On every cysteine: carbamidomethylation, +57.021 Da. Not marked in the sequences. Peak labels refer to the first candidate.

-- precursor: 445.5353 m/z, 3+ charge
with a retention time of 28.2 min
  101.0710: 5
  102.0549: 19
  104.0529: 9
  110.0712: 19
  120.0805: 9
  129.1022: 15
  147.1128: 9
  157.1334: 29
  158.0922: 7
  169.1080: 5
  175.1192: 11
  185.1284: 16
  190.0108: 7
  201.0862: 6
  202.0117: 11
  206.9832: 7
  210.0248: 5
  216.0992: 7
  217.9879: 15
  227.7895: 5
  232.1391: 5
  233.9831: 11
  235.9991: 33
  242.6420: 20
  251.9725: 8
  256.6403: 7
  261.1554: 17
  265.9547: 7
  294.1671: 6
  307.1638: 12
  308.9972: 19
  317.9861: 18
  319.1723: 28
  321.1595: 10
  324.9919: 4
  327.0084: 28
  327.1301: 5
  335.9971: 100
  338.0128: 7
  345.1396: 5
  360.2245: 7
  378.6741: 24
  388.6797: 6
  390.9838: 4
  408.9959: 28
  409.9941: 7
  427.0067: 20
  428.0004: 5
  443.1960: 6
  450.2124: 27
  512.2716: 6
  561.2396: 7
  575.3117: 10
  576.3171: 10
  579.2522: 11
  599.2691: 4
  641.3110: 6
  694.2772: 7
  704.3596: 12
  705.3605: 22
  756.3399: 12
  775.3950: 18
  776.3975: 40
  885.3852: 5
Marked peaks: 175.1192: y1 | 232.1391: y2 | 319.1723: y3 | 450.2124: y4 | 579.2522: y5 | 694.2772: y6 | 599.2691: y10++ | 294.1671: b2 | 512.2716: b4 | 256.6403: b4++ | 641.3110: b5 | 321.1595: b5++ | 756.3399: b6 | 378.6741: b6++ | 885.3852: b7 | 443.1960: b7++ | 158.0922: y1-NH3 | 561.2396: y5-H2O | 102.0549: imm E | 104.0529: imm M | 110.0712: imm H | 120.0805: imm F
Rank 1: HRAFEDEMSGR
Estimated confidence: 99%
Competing matches: n/a
Formula: C54H83N19O19S
Theoretical neutral mass: 1333.5833 Da
Matched intensity: 28%
Cleavages seen: 9 of 10
From protein: Spectrin beta chain, non-erythrocytic 1 (Sptbn1, Q62261)
Taxon: Mus musculus
Order not fixed by the main ion series: A3-F4

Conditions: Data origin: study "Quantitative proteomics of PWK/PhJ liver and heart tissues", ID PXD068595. organism=Mus musculus. Conditions of this sample: strain: PWK/PhJ; material: heart. Digestion of the proteins employed trypsin. Mass spectrometer: Orbitrap Exploris 480. Fragmentation method: HCD.